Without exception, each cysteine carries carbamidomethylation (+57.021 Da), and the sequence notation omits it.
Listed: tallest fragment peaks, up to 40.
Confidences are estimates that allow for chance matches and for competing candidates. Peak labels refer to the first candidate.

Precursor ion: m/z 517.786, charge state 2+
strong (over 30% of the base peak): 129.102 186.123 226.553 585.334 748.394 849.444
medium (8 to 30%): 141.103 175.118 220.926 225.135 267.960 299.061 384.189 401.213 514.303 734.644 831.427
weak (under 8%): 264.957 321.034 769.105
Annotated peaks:
y1 175.118
y3 401.213
y5 585.334
y6 748.394
y7 849.444
b2 186.123
y3-NH3 384.189
y7-H2O 831.427
Proposed peptide: GKTYALPER (confidence 0.99)
Chemical formula: C46H75N13O14; Monoisotopic mass: 1033.5556 Da; Explained intensity: 47%; Backbone bonds with an ion: 5 of 8; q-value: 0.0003; Organism: Fervidobacterium pennivorans

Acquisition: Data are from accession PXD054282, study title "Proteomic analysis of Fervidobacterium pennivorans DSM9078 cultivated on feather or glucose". The sample was prepared from Fervidobacterium pennivorans DSM 9078. Recorded for this sample: strain: DSM 9078; genome: CP003260. Proteins were subjected to digestion with trypsin. What were the spectra measured on? Orbitrap Exploris 480.